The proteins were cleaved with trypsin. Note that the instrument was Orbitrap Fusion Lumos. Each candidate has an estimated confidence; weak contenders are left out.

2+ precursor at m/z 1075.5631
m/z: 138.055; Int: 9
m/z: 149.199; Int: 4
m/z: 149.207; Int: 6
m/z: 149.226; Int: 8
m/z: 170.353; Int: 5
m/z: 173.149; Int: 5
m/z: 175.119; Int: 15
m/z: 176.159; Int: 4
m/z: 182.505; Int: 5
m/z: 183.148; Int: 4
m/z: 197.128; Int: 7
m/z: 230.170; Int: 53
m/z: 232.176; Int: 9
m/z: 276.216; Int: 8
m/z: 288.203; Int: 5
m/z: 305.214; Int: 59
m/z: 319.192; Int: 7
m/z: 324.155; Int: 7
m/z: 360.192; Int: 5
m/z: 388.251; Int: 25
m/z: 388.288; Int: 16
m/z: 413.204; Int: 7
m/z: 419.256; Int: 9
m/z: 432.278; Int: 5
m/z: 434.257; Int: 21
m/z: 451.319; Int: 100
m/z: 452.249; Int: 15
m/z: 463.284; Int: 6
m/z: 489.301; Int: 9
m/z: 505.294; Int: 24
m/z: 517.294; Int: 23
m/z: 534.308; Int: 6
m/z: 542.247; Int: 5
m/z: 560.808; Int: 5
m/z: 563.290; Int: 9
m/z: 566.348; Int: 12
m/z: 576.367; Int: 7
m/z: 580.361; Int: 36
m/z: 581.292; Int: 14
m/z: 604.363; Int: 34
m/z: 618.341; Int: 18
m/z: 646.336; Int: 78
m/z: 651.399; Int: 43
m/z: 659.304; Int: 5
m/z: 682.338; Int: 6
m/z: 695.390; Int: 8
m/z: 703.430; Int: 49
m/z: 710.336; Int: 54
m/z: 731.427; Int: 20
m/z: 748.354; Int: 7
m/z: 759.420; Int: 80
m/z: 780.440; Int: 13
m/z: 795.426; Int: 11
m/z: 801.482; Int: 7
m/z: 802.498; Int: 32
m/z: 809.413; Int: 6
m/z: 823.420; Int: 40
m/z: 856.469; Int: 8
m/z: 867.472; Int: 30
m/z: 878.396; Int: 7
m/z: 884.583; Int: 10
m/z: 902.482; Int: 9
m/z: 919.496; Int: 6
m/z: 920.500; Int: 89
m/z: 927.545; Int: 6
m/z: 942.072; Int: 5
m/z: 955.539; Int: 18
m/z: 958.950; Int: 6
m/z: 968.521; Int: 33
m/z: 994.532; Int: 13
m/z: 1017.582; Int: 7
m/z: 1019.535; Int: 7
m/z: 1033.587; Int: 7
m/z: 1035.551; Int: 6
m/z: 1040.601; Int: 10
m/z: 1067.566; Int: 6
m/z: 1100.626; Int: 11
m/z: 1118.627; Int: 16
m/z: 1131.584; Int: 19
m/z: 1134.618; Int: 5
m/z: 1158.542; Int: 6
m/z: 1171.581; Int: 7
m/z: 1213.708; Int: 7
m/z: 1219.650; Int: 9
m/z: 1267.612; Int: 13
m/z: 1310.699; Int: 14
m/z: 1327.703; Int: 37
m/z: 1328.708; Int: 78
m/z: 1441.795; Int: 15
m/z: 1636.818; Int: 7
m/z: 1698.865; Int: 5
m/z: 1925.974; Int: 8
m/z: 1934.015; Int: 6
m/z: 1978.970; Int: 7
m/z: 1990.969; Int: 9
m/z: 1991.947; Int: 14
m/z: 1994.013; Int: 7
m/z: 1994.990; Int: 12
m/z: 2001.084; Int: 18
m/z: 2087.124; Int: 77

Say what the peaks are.
451.32 y(1) +K[TMTpro]
580.36 y(2) +E
651.40 y(3) +A
780.44 y(4) +E
867.47 y(5) +S
968.52 y(6) +T
1131.58 y(7) +Y
1327.70 y(9) +PV
1698.87 y(12) +EEL
452.25 b(1) +[TMTpro]-M[Oxidation]
581.29 b(2) +E
710.34 b(3) +E
823.42 b(4) +L
1019.54 b(6) +PV
517.29 b(2)-CH4SO
646.34 b(3)-CH4SO
759.42 b(4)-CH4SO
856.47 b(5)-CH4SO
955.54 b(6)-CH4SO
1219.65 b(8)-CH4SO
682.34 a(3)
795.43 a(4)
360.19 internal PVY
305.21 cleaved tag

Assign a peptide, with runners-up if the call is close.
{"[TMTpro]-M[Oxidation]EELPVYTSEAEK[TMTpro]": "firm, 99%"}

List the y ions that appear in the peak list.
y1, y2, y3, y4, y5, y6, y7, y9 and y12.

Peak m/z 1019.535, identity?
mz=1019.535; ion=b(6); description=the first 6 residues (MEELPV), charge 1+

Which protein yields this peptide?
Cilia- and flagella-associated protein 36 (Cfap36, Q8C6E0), residues 185 to 197.